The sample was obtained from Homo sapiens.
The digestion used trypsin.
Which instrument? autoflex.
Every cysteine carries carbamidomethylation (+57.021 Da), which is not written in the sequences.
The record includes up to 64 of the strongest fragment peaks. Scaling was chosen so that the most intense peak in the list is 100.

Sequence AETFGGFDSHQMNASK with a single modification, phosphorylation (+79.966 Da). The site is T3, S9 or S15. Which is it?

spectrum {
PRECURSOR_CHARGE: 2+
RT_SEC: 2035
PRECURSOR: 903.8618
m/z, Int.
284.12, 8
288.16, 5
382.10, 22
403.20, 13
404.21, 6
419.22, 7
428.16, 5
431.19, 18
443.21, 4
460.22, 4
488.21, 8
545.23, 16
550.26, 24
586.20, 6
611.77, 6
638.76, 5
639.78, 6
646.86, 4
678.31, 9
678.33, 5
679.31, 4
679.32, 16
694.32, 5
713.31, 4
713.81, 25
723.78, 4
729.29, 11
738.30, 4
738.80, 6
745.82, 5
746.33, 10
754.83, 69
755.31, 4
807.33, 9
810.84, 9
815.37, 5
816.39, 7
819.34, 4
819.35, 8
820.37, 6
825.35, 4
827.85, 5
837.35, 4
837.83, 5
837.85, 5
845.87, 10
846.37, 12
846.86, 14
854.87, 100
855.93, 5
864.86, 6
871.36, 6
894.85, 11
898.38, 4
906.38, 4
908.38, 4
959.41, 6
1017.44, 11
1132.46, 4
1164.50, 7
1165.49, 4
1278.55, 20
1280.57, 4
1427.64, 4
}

There is a fit between b3+ at 382.10, y9+ at 1017.44 and y12+ at 1278.55 and T3, and none between b3+ at 382.10, y9+ at 1017.44 and y12+ at 1278.55 and S9. Agreement with b3+ at 382.10, y5+ at 550.26 and y12+ at 1278.55 is found for T3 but not for S15. The modification is placed on T3, which gives AET[+79.9663]FGGFDSHQMNASK.

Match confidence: 99%
Peak identities:
y4+	419.22
y5+	550.26
y6+	678.33
y7+	815.37
y9+	1017.44
y10+	1164.50
y12+	1278.55
y12++	639.78
y13++	713.31
b3+	382.10
b5+	586.20
y3-NH3+	288.16
y8-NH3++	443.21
y14-H3PO4++	754.83
y15-H3PO4++	819.35
b3-H3PO4+	284.12
b4-H3PO4+	431.19
b5-H3PO4+	488.21
b6-H3PO4+	545.23
b8-H3PO4+	807.33
b14-H3PO4++	738.30
prec-H3PO4++	854.87
prec-H2O++	894.85
b14-H3PO4++ isotope	738.80